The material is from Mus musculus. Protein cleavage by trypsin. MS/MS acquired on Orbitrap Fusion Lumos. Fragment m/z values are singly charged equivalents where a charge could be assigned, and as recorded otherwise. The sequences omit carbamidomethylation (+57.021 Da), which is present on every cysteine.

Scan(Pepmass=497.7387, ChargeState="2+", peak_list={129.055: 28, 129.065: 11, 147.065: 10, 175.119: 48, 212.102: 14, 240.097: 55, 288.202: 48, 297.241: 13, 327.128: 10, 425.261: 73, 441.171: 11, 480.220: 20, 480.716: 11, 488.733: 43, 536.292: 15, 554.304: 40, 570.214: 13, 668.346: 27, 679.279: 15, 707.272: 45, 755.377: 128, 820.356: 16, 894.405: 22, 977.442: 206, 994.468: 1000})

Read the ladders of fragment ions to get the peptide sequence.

For the precursor at m/z 497.7387 in charge state 2+, the neutral mass is 993.463 Da.

y-ion series, C-terminus onward, starting at 19.018 (water plus a proton):
y1 175.119: +156.101 = R
y2 288.202: +113.083 = L/I
y3 425.261: +137.059 = H
y4 554.304: +129.043 = E
y5 668.346: +114.042 = N
y6 755.377: +87.031 = S
Last y ion to whole peptide (MH+): 239.09 = an unresolved gap

The b-ion series, read from the N-terminus, with a start of 1.007 (one proton):
b ion 240.097: +239.090 = an unresolved gap
b ion 327.128: +87.031 = S
b ion 441.171: +114.043 = N
b ion 570.214: +129.043 = E
b ion 707.272: +137.058 = H
b ion 820.356: +113.084 = L/I
From the last b ion up to MH+ less water: 156.10 = R

Reading, N- to C-terminus: <239.090>SNEHLR (unresolved stretches are given as masses). Read L as L or I.

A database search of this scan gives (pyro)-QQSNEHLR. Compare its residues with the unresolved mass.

239.090 = (pyro)-QQ (calculated 239.091)
Whole peptide: calculated 993.463 Da, measured 993.463.

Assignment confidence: secure
Annotation: {"parent": 994.468, "y6": 755.377, "y3": 425.261, "b2": 240.097, "y1": 175.119, "y2": 288.202, "b6": 707.272, "parent-H2O++": 488.733, "y4": 554.304, "y5": 668.346, "b7": 820.356, "y4-H2O": 536.292, "a6": 679.279, "a2": 212.102, "b5": 570.214, "b4": 441.171, "b3": 327.128}